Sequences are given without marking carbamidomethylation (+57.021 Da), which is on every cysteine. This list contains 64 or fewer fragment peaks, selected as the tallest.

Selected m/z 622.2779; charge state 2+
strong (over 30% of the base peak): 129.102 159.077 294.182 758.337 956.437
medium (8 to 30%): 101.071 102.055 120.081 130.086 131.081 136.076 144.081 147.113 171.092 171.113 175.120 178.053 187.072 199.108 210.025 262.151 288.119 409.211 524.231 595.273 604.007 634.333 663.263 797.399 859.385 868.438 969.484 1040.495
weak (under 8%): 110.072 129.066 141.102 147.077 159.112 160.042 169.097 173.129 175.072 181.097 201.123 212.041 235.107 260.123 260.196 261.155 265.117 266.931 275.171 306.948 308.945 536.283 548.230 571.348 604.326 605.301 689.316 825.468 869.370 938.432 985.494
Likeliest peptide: TGEPTYADDFK (confidence 99%)
Precursor mass error: +0.6 ppm; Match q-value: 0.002; Measured neutral mass: 1242.541 Da; Peptide ends: one end was not made by the enzyme
Fragment assignments: y1+ = 147.113; y2+ = 294.182; y3+ = 409.211; y4+ = 524.231; y5+ = 595.273; y6+ = 758.337; y7+ = 859.385; y8+ = 956.437; b2+ = 159.077; b3+ = 288.119; y1-H2O+ = 129.102; y1-NH3+ = 130.086; y8-H2O+ = 938.432; a2+ = 131.081; a3+ = 260.123; internal PT-CO = 171.113; internal PT-H2O = 181.097; internal GE = 187.072; internal PT = 199.108; internal YA = 235.107; internal TY = 265.117; internal PTYADD = 663.263; immonium E = 102.055; immonium F = 120.081; immonium Y = 136.076

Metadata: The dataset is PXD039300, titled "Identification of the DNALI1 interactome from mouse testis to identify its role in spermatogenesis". The sample was obtained from Mus musculus. Anti-DNALI1 immunoprecipitation from mouse testis was analysed by LC-MS/MS to identify DNALI1-interacting proteins during spermatogenesis. Testis from Dnali1 knockout mice served as the negative control for the wild-type pull-down. Recorded for this sample: material: testis; genotype: Dnali1 knockout; treatment: anti-DNALI1 immunoprecipitation; extract: anti-DNALI1 immunoprecipitate; method: Orbitrap Fusion HCD DDA. Digestion was done with trypsin. Fragment m/z values are singly charged equivalents where a charge could be assigned, and as recorded otherwise.